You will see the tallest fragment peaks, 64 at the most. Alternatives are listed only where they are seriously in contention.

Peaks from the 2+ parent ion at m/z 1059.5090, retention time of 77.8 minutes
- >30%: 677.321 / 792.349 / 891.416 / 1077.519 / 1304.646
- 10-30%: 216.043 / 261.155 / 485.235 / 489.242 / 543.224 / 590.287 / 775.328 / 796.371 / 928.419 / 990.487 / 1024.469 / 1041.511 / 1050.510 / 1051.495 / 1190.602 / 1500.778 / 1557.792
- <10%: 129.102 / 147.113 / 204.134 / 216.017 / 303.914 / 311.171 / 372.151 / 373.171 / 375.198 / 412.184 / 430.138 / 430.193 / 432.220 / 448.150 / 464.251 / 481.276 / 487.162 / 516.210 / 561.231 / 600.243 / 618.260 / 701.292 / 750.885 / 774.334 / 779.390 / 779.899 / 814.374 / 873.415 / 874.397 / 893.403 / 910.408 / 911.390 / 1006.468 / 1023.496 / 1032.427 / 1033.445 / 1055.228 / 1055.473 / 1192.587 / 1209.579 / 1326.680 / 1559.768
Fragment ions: 129.102 (y1-H2O) | 147.113 (y1) | 204.134 (y2) | 261.155 (y3) | 311.171 (int. PVN) | 373.171 (b4) | 375.198 (y4) | 412.184 (b5-H2O) | 430.193 (b5) | 432.220 (y5) | 489.242 (y6) | 543.224 (b6-H2O) | 561.231 (b6) | 590.287 (y7) | 600.243 (b7-H2O) | 618.260 (b7) | 677.321 (y8) | 750.885 (y16++) | 774.334 (y9-H2O) | 775.328 (y9-NH3) | 779.390 (y17++) | 779.899 (y17++ iso1) | 792.349 (y9) | 796.371 (b9-H2O) | 814.374 (b9) | 874.397 (y10-NH3) | 891.416 (y10) | 910.408 (b10-H2O) | 911.390 (b10-NH3) | 928.419 (b10) | 990.487 (y11) | 1023.496 (b11-H2O) | 1024.469 (b11-NH3) | 1041.511 (b11) | 1050.510 (precursor-H2O++) | 1077.519 (y12) | 1190.602 (y13) | 1304.646 (y14) | 1326.680 (b14) | 1500.778 (y16) | 1557.792 (y17)
Peptide matches: {"LSGDGMGPVNISVVN[+0.9840]STGGNGGK": "high"}
Modifications: deamidation on N15; Theoretical neutral mass: 2117.0059 Da; Error: -1.2 ppm; Intensity explained: 80%; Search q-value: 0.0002; From protein: Keratin, type II cytoskeletal 7 (Krt7, Q9DCV7); Protein positions: 397-419; Taxon: Mus musculus; Precursor neutral mass: 2117.003 Da

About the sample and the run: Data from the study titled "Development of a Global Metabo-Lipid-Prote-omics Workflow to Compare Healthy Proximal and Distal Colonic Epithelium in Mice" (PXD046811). The sample under study is from Mus musculus. Experimental condition: genotype: wild type; health: healthy. Digestion was done with trypsin. The instrument in this experiment was Q Exactive HF-X; ions were fragmented by HCD.